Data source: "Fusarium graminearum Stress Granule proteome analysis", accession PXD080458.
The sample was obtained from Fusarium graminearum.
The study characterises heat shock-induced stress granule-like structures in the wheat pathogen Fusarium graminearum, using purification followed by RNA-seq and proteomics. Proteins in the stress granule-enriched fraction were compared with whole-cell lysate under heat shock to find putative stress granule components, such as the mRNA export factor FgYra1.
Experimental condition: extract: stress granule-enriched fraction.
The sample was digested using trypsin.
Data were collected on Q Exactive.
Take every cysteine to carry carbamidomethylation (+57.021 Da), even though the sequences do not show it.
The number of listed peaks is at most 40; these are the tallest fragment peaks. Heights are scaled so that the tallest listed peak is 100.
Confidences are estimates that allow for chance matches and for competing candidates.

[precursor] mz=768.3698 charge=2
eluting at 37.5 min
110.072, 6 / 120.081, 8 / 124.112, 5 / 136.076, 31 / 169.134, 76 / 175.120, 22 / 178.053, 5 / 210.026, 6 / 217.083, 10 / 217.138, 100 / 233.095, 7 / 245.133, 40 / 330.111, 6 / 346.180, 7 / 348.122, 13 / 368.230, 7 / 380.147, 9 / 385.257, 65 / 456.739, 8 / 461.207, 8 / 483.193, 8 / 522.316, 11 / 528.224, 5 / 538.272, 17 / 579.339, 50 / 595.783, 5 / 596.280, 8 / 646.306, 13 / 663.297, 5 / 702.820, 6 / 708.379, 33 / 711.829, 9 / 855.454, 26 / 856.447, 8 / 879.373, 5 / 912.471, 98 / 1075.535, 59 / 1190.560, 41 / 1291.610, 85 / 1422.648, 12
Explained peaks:
- a2, 217.14
- y8, 912.47
- y11, 1291.61
- y3, 385.26
- y9, 1075.54
- y5, 579.34
- y10, 1190.56
- b2, 245.13
- y6, 708.38
- Y immonium, 136.08
- y7, 855.45
- y1, 175.12
- y9^2, 538.27
- MTD internal, 348.12
- y11^2, 646.31
- y12, 1422.65
- y4, 522.32
- TD internal, 217.08
- TDY internal, 380.15
- y12^2, 711.83
- b4, 461.21
- y8^2, 456.74
- F immonium, 120.08
- y10^2 isotope, 596.28
- y3-NH3, 368.23
- b3, 346.18
- MT internal, 233.10
- y12-H2O^2, 702.82
- MTD-H2O internal, 330.11
- H immonium, 110.07
- y10^2, 595.78
What it could be: {"IMTDYGFEGHPLR": "99%"}
Modifications: none
Precursor error: +0.8 ppm
Intensity explained: 87%
Organism: Gibberella zeae
Precursor neutral mass: 1534.725 Da